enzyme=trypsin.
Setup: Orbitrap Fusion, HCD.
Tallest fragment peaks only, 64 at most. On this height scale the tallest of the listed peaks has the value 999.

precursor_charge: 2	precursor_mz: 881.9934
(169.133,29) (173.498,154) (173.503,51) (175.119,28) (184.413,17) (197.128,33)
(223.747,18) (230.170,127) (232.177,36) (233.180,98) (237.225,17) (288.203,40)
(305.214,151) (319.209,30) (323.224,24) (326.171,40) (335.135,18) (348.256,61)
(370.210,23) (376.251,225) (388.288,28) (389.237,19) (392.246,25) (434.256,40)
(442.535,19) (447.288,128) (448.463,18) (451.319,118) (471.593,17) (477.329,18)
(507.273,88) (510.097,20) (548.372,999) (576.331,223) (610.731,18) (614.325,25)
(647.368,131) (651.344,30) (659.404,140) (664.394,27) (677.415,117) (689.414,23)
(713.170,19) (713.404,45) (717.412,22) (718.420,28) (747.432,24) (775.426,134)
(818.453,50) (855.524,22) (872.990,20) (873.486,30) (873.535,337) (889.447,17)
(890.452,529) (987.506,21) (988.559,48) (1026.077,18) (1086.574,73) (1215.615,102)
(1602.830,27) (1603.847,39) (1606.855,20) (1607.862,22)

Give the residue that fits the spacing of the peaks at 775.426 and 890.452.
Delta = 115.026; match: aspartate (D) (residue mass 115.027).

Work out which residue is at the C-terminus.
That is lysine (K).

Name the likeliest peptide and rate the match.
[TMTpro]-AAEAQDPVEPK[TMTpro]
Assignment confidence: 0.99

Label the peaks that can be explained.
y1+ +K[TMTpro] = 451.32 | y2+ +P = 548.37 | y3+ +E = 677.42 | y5+ +PV = 873.54 | y6+ +D = 988.56 | b1+ +[TMTpro]-A = 376.25 | b2+ +A = 447.29 | b3+ +E = 576.33 | b4+ +A = 647.37 | b5+ +Q = 775.43 | b6+ +D = 890.45 | b7+ +P = 987.51 | b8+ +V = 1086.57 | b9+ +E = 1215.62 | y3-H2O+ = 659.40 | y5-H2O+ = 855.52 | a1+ = 348.26 | a5+ = 747.43 | prec-H2O++ = 872.99 | prec-NH3++ = 873.49 | PV-CO internal = 169.13 | PV internal = 197.13 | PVE internal = 326.17 | whole tag = 305.21

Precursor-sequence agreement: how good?
m/z calculated: 881.9952. Resulting error: -2.0 ppm.

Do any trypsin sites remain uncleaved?
Missed sites: 0.